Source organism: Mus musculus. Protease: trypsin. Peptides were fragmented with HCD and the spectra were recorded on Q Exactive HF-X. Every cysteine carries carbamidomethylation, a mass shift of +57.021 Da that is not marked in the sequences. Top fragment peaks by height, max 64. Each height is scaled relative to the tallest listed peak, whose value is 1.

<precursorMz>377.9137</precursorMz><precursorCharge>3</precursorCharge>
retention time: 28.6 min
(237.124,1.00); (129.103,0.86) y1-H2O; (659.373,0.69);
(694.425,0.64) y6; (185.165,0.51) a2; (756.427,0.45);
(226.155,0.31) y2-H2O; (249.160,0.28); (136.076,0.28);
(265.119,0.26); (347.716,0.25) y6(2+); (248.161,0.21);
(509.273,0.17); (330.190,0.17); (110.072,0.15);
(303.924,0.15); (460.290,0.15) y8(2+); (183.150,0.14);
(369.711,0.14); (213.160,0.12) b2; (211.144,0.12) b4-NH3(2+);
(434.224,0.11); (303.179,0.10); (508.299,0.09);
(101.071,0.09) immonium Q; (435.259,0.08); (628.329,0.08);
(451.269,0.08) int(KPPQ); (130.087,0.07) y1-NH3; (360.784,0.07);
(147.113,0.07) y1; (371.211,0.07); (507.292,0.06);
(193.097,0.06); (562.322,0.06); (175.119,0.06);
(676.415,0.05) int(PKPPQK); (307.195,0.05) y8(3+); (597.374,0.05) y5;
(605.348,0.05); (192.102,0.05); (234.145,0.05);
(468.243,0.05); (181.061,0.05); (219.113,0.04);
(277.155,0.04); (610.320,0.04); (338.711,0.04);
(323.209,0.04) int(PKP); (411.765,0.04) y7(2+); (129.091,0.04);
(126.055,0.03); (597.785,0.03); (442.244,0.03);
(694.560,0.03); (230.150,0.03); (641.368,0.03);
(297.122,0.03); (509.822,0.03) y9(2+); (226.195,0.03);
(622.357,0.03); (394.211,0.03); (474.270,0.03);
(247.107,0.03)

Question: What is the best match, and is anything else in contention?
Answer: {"IVPKPPQKPK": "confident"}
Probable second peptide in the scan: TYIPPKGETK, charge 3, m/z 378.54; its peaks: 248.161 -> y2, 265.119 -> b2, 434.224 -> y4, 562.322 -> y5, 659.373 -> y6, 756.427 -> y7